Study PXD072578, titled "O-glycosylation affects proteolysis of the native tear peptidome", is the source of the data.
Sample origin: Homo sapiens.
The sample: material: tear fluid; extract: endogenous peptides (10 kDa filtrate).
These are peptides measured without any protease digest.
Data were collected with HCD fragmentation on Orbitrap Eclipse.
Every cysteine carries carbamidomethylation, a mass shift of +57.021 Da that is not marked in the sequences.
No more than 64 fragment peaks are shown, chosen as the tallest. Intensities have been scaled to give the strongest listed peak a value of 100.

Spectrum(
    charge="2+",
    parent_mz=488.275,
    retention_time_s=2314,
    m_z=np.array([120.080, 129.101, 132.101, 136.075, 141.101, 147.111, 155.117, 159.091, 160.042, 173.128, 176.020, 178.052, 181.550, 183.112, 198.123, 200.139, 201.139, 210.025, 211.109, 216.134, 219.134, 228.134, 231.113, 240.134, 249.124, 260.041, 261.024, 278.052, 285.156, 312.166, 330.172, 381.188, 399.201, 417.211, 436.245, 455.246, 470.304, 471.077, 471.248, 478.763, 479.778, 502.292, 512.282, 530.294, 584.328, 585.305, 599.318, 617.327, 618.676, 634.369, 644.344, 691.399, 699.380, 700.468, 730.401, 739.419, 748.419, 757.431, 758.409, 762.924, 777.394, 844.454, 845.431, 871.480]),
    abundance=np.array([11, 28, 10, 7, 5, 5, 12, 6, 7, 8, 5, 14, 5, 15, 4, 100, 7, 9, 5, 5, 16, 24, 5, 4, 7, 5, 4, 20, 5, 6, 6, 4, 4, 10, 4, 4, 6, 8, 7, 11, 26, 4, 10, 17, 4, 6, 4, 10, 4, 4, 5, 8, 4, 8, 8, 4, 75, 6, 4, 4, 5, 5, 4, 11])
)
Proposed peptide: NLGGSKSISI, probability 99%
Chemical formula: C41H74N12O15; Theoretical neutral mass: 974.5397 Da; Precursor neutral mass: 974.535 Da; Residues whose order the peaks leave open: N1-L2, G4-I8
Interpreted peaks:
m/z 200.139: a2+
m/z 748.419: y8+
m/z 228.134: b2+
m/z 219.134: y2+
m/z 132.101: y1+
m/z 691.399: y7+
m/z 730.401: y8-H2O+
m/z 844.454: b9+
m/z 216.134: SK internal
m/z 285.156: b3+
m/z 211.109: b2-NH3+
m/z 198.123: SK-H2O internal